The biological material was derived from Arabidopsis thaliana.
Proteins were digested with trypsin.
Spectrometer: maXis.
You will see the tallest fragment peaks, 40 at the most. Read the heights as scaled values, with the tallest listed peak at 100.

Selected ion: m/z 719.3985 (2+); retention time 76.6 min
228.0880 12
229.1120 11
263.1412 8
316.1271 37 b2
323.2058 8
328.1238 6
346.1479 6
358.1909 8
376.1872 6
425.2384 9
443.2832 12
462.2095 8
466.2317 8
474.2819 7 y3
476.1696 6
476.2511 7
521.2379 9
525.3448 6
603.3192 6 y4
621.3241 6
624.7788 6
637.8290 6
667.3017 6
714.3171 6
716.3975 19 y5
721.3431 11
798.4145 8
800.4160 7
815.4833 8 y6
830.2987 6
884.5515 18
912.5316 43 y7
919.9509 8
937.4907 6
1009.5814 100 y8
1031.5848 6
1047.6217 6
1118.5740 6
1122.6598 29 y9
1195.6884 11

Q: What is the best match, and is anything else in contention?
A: WELPPVLELWR
Reliability: confident, 99%
Alternative assignments: nothing close

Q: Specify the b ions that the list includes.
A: b2.

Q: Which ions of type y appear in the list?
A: y3, y4, y5, y6, y7, y8 and y9.